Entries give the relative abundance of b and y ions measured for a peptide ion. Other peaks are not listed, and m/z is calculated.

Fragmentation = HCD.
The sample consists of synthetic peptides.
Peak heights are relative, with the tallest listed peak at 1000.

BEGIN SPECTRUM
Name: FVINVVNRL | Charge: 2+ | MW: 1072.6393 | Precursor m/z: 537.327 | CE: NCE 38
MZ & norm. int. & assignment \\
132.1019 & 100 & y1 \\
247.1441 & 390 & b2 \\
402.2459 & 160 & y3 \\
501.3144 & 420 & y4 \\
600.3828 & 350 & y5 \\
714.4257 & 1000 & y6 \\
827.5098 & 880 & y7 \\
926.5782 & 60 & y8 \\
END SPECTRUM

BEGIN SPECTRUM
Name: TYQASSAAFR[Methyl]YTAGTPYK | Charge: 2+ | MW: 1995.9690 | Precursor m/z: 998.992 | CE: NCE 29
MZ & norm. int. & assignment \\
147.1128 & 90 & y1 \\
265.1183 & 100 & b2 \\
310.1761 & 110 & y2 \\
393.1768 & 130 & b3 \\
407.2289 & 1000 & y3 \\
464.2140 & 40 & b4 \\
508.2766 & 110 & y4 \\
565.2980 & 60 & y5 \\
636.3351 & 90 & y6 \\
802.9070 & 40 & y15++ \\
866.9363 & 210 & y16++ \\
900.4462 & 30 & y8 \\
1288.6685 & 110 & y11 \\
1359.7056 & 80 & y12 \\
1361.6484 & 60 & b12 \\
1432.6855 & 100 & b13 \\
1446.7375 & 60 & y13 \\
1489.7070 & 40 & b14 \\
1533.7697 & 60 & y14 \\
1590.7546 & 580 & b15 \\
1604.8068 & 100 & y15 \\
END SPECTRUM

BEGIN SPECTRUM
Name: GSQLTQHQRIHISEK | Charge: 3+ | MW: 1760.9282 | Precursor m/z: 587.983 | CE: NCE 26
MZ & norm. int. & assignment \\
145.0608 & 80 & b2 \\
273.1194 & 120 & b3 \\
363.1874 & 40 & y3 \\
386.2034 & 80 & b4 \\
505.7907 & 120 & y8++ \\
574.3202 & 160 & y9++ \\
638.3495 & 160 & y10++ \\
643.8392 & 40 & b11++ \\
688.8733 & 1000 & y11++ \\
745.4153 & 1000 & y12++ \\
808.4186 & 200 & b14++ \\
809.4446 & 320 & y13++ \\
END SPECTRUM

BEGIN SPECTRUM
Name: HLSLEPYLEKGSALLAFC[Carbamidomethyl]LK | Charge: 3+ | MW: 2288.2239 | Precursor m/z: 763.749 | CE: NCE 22
MZ & norm. int. & assignment \\
147.1128 & 86 & y1 \\
251.1503 & 657 & b2 \\
338.1823 & 29 & b3 \\
420.2275 & 57 & y3 \\
451.2664 & 29 & b4 \\
477.2582 & 57 & b8++ \\
567.2960 & 86 & y4 \\
580.3090 & 171 & b5 \\
604.3470 & 114 & y11++ \\
634.3377 & 86 & b11++ \\
638.3331 & 114 & y5 \\
677.8537 & 57 & b12++ \\
713.3723 & 57 & b13++ \\
751.4171 & 143 & y6 \\
769.9143 & 86 & b14++ \\
826.4564 & 86 & b15++ \\
840.4250 & 86 & b7 \\
855.4684 & 200 & y15++ \\
861.9749 & 86 & b16++ \\
864.5012 & 114 & y7 \\
935.5383 & 86 & y8 \\
953.5091 & 57 & b8 \\
976.5317 & 57 & y17++ \\
1020.0477 & 1000 & y18++ \\
1022.5703 & 29 & y9 \\
1076.5897 & 200 & y19++ \\
1079.5918 & 257 & y10 \\
1082.5516 & 229 & b9 \\
END SPECTRUM

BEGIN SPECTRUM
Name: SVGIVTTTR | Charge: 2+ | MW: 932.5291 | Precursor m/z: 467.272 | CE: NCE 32
MZ & norm. int. & assignment \\
175.1190 & 50 & y1 \\
187.1077 & 240 & b2 \\
244.1292 & 230 & b3 \\
276.1666 & 10 & y2 \\
357.2133 & 30 & b4 \\
377.2143 & 40 & y3 \\
478.2620 & 230 & y4 \\
577.3304 & 550 & y5 \\
690.4145 & 60 & y6 \\
747.4359 & 1000 & y7 \\
END SPECTRUM

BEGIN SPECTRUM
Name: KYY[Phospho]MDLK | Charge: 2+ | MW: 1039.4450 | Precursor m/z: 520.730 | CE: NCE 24
MZ & norm. int. & assignment \\
147.1128 & 210 & y1 \\
260.1969 & 920 & y2 \\
292.1656 & 20 & b2 \\
375.2238 & 10 & y3 \\
535.1953 & 10 & b3 \\
666.2357 & 20 & b4 \\
749.2939 & 90 & y5 \\
781.2626 & 1000 & b5 \\
894.3467 & 150 & b6 \\
912.3573 & 270 & y6 \\
END SPECTRUM

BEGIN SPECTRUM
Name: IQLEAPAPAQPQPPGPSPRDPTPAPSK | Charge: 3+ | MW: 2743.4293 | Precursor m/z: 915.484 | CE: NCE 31
MZ & norm. int. & assignment \\
147.1128 & 10 & y1 \\
242.1499 & 810 & b2 \\
331.1976 & 180 & y3 \\
355.2340 & 200 & b3 \\
484.2766 & 130 & b4 \\
499.2875 & 160 & y5 \\
555.3137 & 140 & b5 \\
652.3665 & 20 & b6 \\
697.3879 & 380 & y7 \\
702.3675 & 20 & y14++ \\
723.4036 & 30 & b7 \\
750.8939 & 400 & y15++ \\
863.4496 & 270 & y17++ \\
927.4789 & 30 & y18++ \\
962.9974 & 30 & y19++ \\
1011.5238 & 510 & y20++ \\
1047.0424 & 80 & y21++ \\
1065.5687 & 30 & y10 \\
1095.5687 & 1000 & y22++ \\
1131.0873 & 210 & y23++ \\
1195.6086 & 100 & y24++ \\
1249.6536 & 30 & y12 \\
1252.1506 & 140 & y25++ \\
1306.6750 & 30 & y13 \\
1403.7278 & 50 & y14 \\
1500.7805 & 200 & y15 \\
1725.8918 & 80 & y17 \\
END SPECTRUM

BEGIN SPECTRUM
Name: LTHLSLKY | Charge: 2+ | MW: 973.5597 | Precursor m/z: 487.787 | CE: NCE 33
MZ & norm. int. & assignment \\
182.0812 & 1000 & y1 \\
215.1390 & 90 & b2 \\
310.1761 & 230 & y2 \\
352.1979 & 490 & b3 \\
380.7213 & 400 & y6++ \\
397.2502 & 30 & b7++ \\
423.2602 & 50 & y3 \\
431.2451 & 170 & y7++ \\
465.2820 & 300 & b4 \\
510.2922 & 150 & y4 \\
552.3140 & 260 & b5 \\
623.3763 & 170 & y5 \\
665.3981 & 100 & b6 \\
760.4352 & 160 & y6 \\
861.4828 & 60 & y7 \\
END SPECTRUM